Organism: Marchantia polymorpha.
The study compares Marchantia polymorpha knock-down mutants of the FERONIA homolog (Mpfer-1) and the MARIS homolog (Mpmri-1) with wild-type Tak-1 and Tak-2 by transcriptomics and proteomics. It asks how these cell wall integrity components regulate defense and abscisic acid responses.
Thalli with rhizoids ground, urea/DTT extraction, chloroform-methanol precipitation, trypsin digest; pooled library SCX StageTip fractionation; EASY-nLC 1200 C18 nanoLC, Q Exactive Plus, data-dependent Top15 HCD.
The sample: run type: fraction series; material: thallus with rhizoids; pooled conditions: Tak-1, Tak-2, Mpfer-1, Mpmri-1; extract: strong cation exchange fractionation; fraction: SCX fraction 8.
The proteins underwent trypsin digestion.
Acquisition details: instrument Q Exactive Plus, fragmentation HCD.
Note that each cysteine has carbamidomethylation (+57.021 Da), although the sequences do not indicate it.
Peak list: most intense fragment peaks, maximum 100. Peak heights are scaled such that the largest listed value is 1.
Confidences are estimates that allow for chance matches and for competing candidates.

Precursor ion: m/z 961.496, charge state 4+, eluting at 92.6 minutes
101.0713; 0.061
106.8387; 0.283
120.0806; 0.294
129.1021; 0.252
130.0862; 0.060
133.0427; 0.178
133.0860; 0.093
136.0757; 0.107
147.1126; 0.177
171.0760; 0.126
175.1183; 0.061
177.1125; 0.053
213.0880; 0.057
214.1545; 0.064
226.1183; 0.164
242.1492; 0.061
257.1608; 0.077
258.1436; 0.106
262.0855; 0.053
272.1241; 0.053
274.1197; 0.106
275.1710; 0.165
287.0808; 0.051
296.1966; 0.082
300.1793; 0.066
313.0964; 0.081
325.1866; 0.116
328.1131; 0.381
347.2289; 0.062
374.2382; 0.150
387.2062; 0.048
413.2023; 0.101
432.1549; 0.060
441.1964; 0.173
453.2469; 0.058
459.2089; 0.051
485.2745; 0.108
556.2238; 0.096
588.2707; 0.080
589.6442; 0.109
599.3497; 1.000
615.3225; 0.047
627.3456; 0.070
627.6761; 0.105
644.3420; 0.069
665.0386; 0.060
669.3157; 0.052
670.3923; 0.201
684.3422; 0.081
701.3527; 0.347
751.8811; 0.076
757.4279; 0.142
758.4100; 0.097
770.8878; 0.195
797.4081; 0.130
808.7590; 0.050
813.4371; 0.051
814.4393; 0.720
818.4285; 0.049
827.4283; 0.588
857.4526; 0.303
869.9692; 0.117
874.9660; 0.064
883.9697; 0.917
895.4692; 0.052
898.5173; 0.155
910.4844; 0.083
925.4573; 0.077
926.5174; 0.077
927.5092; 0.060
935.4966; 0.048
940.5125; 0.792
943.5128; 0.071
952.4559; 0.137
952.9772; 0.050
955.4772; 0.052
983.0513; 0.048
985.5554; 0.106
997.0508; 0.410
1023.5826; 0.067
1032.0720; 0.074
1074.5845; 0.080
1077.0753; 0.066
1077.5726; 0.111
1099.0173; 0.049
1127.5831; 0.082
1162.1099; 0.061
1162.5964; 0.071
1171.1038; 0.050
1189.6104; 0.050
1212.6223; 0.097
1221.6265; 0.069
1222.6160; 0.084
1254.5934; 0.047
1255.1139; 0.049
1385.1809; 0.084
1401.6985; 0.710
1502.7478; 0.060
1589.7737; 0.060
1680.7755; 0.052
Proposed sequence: KALEMANVKPEDVDLILLCTSTPDDLFGSAPQVQK (99%)
Modified residues: only the fixed ones
Formula: C168H276N42O56S2
Share of listed intensity explained: 78%
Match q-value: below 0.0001
Source protein: Uncharacterized protein (AXG93_685s1010, A0A176WGV0)
Protein's organism: Marchantia polymorpha
Precursor neutral mass: 3841.955 Da
Residues whose order the peaks leave open: K1-A6, N7-V8, P10-D14, P23-D24, L26-F27, P31-Q32
Peak annotations: y1 147.1126 | y2 275.1710 | y3 374.2382 | y5 599.3497 | y5++ 300.1793 | y6 670.3923 | y7 757.4279 | y8 814.4393 | y10 1074.5845 | y11 1189.6104 | y13 1401.6985 | y13++ 701.3527 | y14 1502.7478 | y14++ 751.8811 | y15 1589.7737 | b6 644.3420 | b8 857.4526 | b9 985.5554 | b14++ 770.8878 | b15++ 827.4283 | b16++ 883.9697 | b16+++ 589.6442 | b17++ 940.5125 | b17+++ 627.3456 | b18++ 997.0508 | b18+++ 665.0386 | b19++ 1077.0753 | b20++ 1127.5831 | b21++ 1171.1038 | b22++ 1221.6265 | b25++ 1385.1809 | y1-H2O 129.1021 | y1-NH3 130.0862 | y2-H2O 257.1608 | y2-NH3 258.1436 | y4-NH3 485.2745 | y8-NH3 797.4081 | b3-NH3 296.1966 | b15-H2O++ 818.4285 | b16-H2O++ 874.9660 | b21-H2O++ 1162.1099 | b21-NH3++ 1162.5964 | b22-H2O++ 1212.6223 | internal PD 213.0880 | internal PQ 226.1183 | internal CT 262.0855 | internal LC 274.1197 | internal PQV 325.1866 | internal PDD 328.1131 | internal LLC 387.2062 | internal PEDV 441.1964 | internal PQVQ 453.2469 | internal PEDVD 556.2238 | Imm-Q 101.0713 | Imm-F 120.0806 | Imm-C(cam) 133.0427 | b17+++ iso1 627.6761 | b19++ iso1 1077.5726